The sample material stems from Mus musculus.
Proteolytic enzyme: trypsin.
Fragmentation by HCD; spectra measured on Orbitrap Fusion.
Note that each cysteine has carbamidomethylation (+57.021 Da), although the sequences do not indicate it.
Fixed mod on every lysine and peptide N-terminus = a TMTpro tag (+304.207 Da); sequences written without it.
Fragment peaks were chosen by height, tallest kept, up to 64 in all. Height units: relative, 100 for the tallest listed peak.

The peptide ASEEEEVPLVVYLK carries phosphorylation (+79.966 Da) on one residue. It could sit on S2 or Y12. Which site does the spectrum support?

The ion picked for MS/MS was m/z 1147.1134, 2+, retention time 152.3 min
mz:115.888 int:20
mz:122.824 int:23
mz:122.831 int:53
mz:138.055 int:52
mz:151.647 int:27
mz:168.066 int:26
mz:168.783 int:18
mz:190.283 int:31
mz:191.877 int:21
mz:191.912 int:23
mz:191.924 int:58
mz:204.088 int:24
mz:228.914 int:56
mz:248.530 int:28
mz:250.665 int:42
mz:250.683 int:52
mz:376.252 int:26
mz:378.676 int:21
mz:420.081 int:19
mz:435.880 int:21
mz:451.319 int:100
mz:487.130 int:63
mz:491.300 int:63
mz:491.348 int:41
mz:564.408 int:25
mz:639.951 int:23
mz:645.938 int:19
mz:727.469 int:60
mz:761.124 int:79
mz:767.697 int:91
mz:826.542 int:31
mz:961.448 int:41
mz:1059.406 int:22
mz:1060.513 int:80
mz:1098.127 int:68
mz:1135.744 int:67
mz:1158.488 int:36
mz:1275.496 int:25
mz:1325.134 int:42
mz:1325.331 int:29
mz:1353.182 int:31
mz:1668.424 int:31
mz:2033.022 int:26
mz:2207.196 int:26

The modified residue is S2: AS(+79.97)EEEEVPLVVYLK. What is seen for y3 at 727.469, y7 at 1135.744 and b7 at 1158.488 fits S2 and does not fit Y12.

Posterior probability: 99%
Peaks accounted for: y1 at 451.319, b7-H3PO4 at 1060.513, parent-H3PO4++ at 1098.127, y7 at 1135.744, y3 at 727.469, b6-H3PO4 at 961.448, b7 at 1158.488, y4 at 826.542, b1 at 376.252, y2 at 564.408, b6 at 1059.406